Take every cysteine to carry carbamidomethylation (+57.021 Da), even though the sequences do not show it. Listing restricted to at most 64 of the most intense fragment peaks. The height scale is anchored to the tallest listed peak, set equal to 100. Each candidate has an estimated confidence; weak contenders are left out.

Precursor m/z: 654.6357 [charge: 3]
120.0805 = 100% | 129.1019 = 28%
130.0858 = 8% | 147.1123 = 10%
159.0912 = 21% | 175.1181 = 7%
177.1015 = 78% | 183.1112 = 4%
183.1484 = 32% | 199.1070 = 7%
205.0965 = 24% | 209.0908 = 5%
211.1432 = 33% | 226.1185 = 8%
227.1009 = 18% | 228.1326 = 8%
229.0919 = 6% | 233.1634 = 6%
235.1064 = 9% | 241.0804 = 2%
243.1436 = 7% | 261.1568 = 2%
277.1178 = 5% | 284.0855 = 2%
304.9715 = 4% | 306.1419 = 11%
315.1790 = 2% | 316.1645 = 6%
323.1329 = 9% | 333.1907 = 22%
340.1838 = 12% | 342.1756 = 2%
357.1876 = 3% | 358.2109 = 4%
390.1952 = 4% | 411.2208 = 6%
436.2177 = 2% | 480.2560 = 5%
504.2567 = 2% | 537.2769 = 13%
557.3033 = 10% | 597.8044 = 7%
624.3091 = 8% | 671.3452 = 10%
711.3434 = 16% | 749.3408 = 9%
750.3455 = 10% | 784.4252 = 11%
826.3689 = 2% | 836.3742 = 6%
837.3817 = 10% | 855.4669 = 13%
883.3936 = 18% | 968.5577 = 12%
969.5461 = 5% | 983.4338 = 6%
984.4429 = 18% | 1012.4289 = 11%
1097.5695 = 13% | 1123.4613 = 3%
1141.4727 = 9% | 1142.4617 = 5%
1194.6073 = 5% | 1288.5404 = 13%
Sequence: GFLNNKFEEGDSSGFWK (99%)
Modified residues: none; Error: -5.2 ppm; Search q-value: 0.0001; Protein: ATP-dependent RNA helicase DDX4 (Ddx4, Q61496); Residues: 70-86; Order not shown by the fragments: G1-F2, L3-K6
Fragment annotation:
120.0805 Imm-F
177.1015 a2+
129.1019 y1-H2O+
205.0965 b2+
333.1907 y2+
159.0912 Imm-W
883.3936 y8+
711.3434 y6+
537.2769 y4+
1288.5404 y11+
1012.4289 y9+
147.1123 y1+
1141.4727 y10+
130.0858 y1-NH3+
228.1326 internal-LN
624.3091 y5+
243.1436 internal-NK
411.2208 b7++
229.0919 internal-NN
316.1645 y2-NH3+
233.1634 internal-FL-CO
480.2560 y3+
277.1178 internal-FE
357.1876 internal-NNK
1123.4613 y10-H2O+
504.2567 internal-NNKF
826.3689 y7+
261.1568 internal-FL
342.1756 internal-LNN
315.1790 y2-H2O+

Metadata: Sample source (organism): Mus musculus. Recorded for this sample: material: male germ cells; fraction: fraction 3. The digestion used trypsin. Data were collected with HCD fragmentation on Q Exactive HF.